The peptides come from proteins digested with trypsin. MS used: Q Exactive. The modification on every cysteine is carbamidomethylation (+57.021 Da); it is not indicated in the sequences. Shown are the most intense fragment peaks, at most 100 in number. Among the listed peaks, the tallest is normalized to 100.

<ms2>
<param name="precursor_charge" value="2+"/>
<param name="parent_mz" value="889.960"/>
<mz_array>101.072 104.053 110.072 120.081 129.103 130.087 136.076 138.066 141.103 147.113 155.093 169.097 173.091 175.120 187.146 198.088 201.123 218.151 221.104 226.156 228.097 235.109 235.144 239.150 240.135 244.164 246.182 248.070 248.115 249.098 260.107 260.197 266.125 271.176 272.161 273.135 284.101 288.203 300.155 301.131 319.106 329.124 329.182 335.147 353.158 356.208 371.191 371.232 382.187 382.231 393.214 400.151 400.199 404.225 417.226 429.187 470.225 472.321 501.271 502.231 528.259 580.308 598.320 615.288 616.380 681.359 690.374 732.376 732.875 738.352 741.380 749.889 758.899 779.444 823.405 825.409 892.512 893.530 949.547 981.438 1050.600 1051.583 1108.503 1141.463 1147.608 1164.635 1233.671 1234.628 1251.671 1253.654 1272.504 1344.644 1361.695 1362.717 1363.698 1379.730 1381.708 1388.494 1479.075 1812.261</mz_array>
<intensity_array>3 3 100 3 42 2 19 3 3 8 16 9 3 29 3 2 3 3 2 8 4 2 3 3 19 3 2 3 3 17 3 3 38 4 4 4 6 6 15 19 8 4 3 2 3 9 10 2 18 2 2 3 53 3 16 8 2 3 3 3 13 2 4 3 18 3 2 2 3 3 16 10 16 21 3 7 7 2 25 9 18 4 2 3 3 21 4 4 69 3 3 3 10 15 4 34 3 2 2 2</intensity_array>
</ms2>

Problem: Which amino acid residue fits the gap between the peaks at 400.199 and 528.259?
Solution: A gap of 128.060 fits glutamine (Q), residue mass 128.059.

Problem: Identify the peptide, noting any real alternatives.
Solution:
1. VYHQSNTGLYGSALIR, 0.99

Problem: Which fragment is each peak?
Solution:
imm(Q) 101.07
imm(H) 110.07
imm(Y) 136.08
y1 175.12
a2 235.14
internal HQ 266.13
y2-NH3 271.18
internal TGL 272.16
internal YH-CO 273.14
y2 288.20
internal YH 301.13
internal GSAL 329.18
internal HQS-H2O 335.15
internal HQS 353.16
b3-H2O 382.19
b3 400.20
internal YHQ 429.19
y4 472.32
b4 528.26
b5 615.29
y6 616.38
y13-H2O 2+ 681.36
y13 2+ 690.37
y14-H2O 2+ 749.89
y14 2+ 758.90
y7 779.44
y9 949.55
y10 1050.60
y11-NH3 1147.61
y11 1164.64
y12-H2O 1233.67
y12-NH3 1234.63
y12 1251.67
y13-NH3 1362.72
y13 1379.73

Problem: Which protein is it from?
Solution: Large ribosomal subunit protein bL28m (mrpl24, Q7SC44), residues 87 to 102.

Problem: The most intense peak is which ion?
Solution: You are looking at imm(H) at m/z 110.072, which corresponds to the immonium ion of histidine.

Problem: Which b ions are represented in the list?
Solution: b3, b4 and b5.